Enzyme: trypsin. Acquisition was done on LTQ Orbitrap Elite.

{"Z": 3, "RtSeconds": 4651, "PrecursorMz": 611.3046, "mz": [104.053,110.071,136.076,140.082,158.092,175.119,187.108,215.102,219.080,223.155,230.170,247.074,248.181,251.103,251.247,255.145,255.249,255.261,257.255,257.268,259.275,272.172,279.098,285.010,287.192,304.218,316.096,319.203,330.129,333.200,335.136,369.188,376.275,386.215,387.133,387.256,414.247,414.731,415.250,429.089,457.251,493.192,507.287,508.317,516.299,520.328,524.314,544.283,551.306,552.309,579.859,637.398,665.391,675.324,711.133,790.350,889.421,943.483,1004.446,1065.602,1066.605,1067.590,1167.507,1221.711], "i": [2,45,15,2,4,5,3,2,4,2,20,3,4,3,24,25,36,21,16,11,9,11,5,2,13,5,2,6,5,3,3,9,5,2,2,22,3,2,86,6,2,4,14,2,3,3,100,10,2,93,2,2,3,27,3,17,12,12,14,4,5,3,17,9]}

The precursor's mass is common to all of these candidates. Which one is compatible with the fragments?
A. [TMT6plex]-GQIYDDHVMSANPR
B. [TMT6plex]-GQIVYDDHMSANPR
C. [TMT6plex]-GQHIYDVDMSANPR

(C)
In terms of matched b and y ions, the counts are 8 for A, 8 for B and 17 for C.

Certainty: almost certain, 99%
Fragment matches: 104.053 is immonium M, 110.071 is immonium H, 136.076 is immonium Y, 158.092 is y1-NH3, 175.119 is y1, 187.108 is int DV-CO, 215.102 is int DV, 219.080 is int MS, 230.170 is cleaved tag, 247.074 is int DM, 251.103 is int YD-CO, 255.145 is y2-NH3, 272.172 is y2, 279.098 is int YD, 287.192 is b1, 330.129 is int DVD, 333.200 is b4++, 369.188 is y3-NH3, 386.215 is y3, 387.256 is a2, 414.731 is b5++, 415.250 is b2, 457.251 is y4, 493.192 is int YDVD, 524.314 is a3, 544.283 is y5, 552.309 is b3, 637.398 is a4, 665.391 is b4, 675.324 is y6, 790.350 is y7, 889.421 is y8, 943.483 is b6, 1004.446 is y9, 1167.507 is y10